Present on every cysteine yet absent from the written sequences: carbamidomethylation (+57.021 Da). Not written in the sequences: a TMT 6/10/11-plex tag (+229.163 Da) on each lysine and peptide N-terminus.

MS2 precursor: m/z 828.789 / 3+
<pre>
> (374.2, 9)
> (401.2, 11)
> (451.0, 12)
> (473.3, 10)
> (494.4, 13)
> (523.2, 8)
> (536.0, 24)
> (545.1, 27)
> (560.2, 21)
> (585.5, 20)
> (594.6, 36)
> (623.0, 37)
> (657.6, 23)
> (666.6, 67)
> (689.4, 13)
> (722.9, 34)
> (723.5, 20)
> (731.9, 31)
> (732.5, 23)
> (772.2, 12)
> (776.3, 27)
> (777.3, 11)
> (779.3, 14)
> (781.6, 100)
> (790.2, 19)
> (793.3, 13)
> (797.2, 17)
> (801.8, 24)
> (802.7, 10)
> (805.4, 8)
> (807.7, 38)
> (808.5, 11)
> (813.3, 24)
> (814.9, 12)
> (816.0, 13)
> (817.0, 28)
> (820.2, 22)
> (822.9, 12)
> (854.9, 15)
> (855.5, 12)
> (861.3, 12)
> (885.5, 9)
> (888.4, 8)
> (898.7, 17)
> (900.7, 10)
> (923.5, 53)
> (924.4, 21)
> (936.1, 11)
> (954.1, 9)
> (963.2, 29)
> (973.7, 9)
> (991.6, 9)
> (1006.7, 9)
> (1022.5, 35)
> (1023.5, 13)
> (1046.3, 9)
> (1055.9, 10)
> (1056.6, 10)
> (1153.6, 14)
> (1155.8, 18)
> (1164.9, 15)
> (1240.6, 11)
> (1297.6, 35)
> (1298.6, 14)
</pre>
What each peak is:
374.2	y3
451.0	b4^2
494.4	b5^2
545.1	b6^2
560.2	y5
594.6	b7^2
623.0	b8^2
657.6	b9-18^2
666.6	b9^2
689.4	y6
731.9	b10^2
776.3	y7
777.3	y7+i
781.6	b11^2
822.9	precursor-18^3
898.7	b13^2
900.7	b4
923.5	y8
924.4	y8+i
954.1	b14-18^2
963.2	b14^2
991.6	b15^2
1022.5	y9
1023.5	y9+i
1153.6	y10
1155.8	b18^2
1240.6	y11
1297.6	y12
1298.6	y12+i
Ranked matches: {"KTLVSTVGSMVFSEGEAQR": "99%"}
Chemical formula: C102[13C]8H184N26[15N]2O34S
Calculated mass: 2483.3460 Da
Matched intensity: 57%
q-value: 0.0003
Protein: Ribosome-binding protein 1 (Rrbp1, F1M853)
Organism: Rattus norvegicus
Observed mass: 2483.345 Da
Peptide ends: one end was not made by the enzyme

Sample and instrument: Derived from Rattus norvegicus. Experimental condition: strain: Han Wistar (RjHan:WI); time: 12 weeks on diet; diet: CDAA and CSAA animals mixed in one TMT plex. Digest: trypsin. Mass spectrometer: Orbitrap Fusion Lumos. Fragmentation method: CID. Fragments were measured at unit resolution, so match them within 0.5 m/z.